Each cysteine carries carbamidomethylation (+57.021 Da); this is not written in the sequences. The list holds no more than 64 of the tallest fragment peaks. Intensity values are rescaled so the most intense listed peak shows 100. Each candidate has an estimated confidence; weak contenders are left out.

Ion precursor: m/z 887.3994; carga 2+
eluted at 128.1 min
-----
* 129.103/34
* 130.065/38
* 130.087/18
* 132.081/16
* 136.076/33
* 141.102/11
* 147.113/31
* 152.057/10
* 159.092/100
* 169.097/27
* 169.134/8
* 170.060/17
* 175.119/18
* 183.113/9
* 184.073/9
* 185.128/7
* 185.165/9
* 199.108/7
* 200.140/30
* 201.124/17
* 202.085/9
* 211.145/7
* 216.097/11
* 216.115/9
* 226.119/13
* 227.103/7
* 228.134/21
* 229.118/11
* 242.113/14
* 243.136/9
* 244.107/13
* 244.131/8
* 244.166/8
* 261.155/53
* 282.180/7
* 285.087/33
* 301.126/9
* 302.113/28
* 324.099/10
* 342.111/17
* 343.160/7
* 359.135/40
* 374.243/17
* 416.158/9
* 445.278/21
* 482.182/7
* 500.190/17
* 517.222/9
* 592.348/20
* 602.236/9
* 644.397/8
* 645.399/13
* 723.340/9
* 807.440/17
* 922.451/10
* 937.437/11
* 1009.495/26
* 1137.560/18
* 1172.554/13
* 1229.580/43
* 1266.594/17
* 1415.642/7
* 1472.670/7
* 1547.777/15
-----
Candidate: WN[Deamidated]GWGYSDSQFAINK 98%
Modifications: deamidation on N2; Molecular formula: C82H108N20O25; Monoisotopic mass: 1772.7794 Da; Cleavages seen: 12 of 14; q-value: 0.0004; Protein: Alkyldihydroxyacetonephosphate synthase (ads-1, O45218); Location: 23-37; Organism: Caenorhabditis elegans; Neutral mass: 1772.784 Da; Order not shown by the fragments: W1-N2, S9-Q10
Marked peaks:
129.10	y1-H2O
130.09	y1-NH3
136.08	imm Y
147.11	y1
159.09	imm W
185.13	int(AI)
200.14	int(IN-CO)
216.10	int(SQ)
216.12	int(GW-CO)
228.13	int(IN)
244.11	int(GW)
244.13	y2-NH3
261.16	y2
285.09	b2-NH3
302.11	b2
342.11	b3-NH3
359.14	b3
374.24	y3
416.16	int(N[Deamidated]GWG)
445.28	y4
592.35	y5
602.24	b5
807.44	y7
922.45	y8
1009.50	y9
1172.55	y10
1229.58	y11
1415.64	y12
1472.67	y13

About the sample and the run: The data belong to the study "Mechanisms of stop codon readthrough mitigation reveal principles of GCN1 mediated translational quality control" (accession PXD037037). Organisms in this study: Caenorhabditis elegans and Homo sapiens. The enzyme used for digestion was trypsin. Acquired on Q Exactive HF with HCD.